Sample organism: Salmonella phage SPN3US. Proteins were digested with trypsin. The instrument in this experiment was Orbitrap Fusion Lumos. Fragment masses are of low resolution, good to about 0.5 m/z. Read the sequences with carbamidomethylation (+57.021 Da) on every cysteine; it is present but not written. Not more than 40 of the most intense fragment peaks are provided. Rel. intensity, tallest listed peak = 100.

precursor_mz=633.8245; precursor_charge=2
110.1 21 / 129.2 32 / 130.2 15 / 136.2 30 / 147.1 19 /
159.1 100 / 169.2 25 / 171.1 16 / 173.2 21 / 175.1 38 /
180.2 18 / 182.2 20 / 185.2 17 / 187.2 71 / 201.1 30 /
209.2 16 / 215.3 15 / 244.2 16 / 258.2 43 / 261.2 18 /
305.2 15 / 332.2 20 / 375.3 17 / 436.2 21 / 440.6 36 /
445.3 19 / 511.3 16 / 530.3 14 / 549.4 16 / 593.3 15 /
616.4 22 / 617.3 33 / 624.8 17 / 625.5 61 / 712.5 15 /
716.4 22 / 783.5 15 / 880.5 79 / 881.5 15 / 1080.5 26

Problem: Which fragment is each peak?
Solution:
y1-H2O: 129.2
Y immonium: 136.2
y1: 147.1
a2: 159.1
b2-H2O: 169.2
b2: 187.2
y2-NH3: 201.1
b3: 258.2
y3: 305.2
y4: 436.2
y8²⁺: 440.6
y5: 549.4
precursor-H2O²⁺: 624.8
y7: 783.5
y8: 880.5
y8 isotope: 881.5
y10: 1080.5

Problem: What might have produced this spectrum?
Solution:
#1 SVAEPAYLMSAK [0.99]